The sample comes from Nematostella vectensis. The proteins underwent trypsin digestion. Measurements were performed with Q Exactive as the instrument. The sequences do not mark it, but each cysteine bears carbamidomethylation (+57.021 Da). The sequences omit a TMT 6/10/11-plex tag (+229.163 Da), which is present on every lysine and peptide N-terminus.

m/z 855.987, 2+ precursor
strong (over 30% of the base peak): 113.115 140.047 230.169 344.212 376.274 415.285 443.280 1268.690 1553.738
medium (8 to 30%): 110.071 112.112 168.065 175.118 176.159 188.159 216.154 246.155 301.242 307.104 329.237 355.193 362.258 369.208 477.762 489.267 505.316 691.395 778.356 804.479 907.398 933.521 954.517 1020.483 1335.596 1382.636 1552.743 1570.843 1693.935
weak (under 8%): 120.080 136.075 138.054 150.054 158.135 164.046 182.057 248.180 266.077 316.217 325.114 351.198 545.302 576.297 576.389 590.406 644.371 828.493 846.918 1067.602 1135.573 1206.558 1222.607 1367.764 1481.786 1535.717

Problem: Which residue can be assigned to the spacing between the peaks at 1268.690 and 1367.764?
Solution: The residue mass of valine (V) is 99.068, which matches the gap of 99.074.

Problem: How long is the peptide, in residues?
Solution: Number of residues: 14.

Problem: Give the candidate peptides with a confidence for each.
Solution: NVPNTQAIVGLEAR
ID confidence: 0.99

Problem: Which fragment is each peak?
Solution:
m/z 175.12: y1
m/z 230.17: whole tag
m/z 246.16: y2
m/z 316.22: a1
m/z 344.21: b1
m/z 415.29: a2
m/z 443.28: b2
m/z 545.30: y5
m/z 644.37: y6
m/z 828.49: y8
m/z 954.52: b7
m/z 1067.60: b8
m/z 1268.69: y12
m/z 1367.76: y13

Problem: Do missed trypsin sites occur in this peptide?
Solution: None were missed.